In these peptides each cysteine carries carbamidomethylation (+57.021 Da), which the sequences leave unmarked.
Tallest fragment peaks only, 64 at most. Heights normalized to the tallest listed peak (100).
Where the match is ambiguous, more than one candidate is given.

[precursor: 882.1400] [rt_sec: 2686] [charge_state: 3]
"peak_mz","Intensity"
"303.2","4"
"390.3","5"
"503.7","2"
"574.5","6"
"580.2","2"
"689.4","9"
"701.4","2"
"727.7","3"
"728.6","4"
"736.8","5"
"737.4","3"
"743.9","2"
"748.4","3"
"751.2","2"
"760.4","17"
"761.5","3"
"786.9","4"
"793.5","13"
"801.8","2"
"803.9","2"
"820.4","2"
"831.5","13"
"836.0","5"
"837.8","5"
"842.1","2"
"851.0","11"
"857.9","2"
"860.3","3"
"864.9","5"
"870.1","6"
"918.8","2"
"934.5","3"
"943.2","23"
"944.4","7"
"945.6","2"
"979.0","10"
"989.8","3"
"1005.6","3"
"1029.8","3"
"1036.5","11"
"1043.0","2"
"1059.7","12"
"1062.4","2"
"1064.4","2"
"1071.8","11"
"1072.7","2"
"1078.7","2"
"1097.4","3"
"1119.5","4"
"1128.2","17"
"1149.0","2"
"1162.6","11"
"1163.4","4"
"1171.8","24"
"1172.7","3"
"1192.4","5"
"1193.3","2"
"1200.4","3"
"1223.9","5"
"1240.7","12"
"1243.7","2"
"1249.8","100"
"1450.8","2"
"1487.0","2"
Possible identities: {"VVDVAHPGDVGLNQAIDLAADALSGVK": "firm, 99%"}
Elemental formula: C115H190N32O39; Monoisotopic mass: 2643.3868 Da; Source protein: Eukaryotic peptide chain release factor subunit 1 (ERF1, Q9NAX8); Residues: 254-280; Measured neutral mass: 2643.398 Da; Order not fixed by the main ion series: D3-Q14, A15-I16
Peak annotations:
y3: 303.2
y4: 390.3
y6: 574.5
y7: 689.4
y8: 760.4
y9: 831.5
y11: 1059.7
y13: 1243.7
y25(2+): 1223.9
b16(2+): 793.5
b17(2+): 851.0
b19(2+): 943.2
b21(2+): 1036.5
b22(2+): 1071.8
b23(2+): 1128.2
b24(2+): 1171.8
b25(2+): 1200.4
b26(2+): 1249.8
b17-H2O(2+): 842.1
b24-H2O(2+): 1162.6
b26-H2O(2+): 1240.7
y8+i: 761.5

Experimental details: The sample was obtained from Trypanosoma brucei. The sample: material: cell lysate; treatment: affinity pull-down with TbUMSBP2 bait; extract: high-salt eluate, SDS-PAGE gel band, tryptic digest. Proteins were cut into peptides with trypsin. Spectra from LTQ Orbitrap, fragmentation method CID. Fragment tolerance: 0.5 m/z.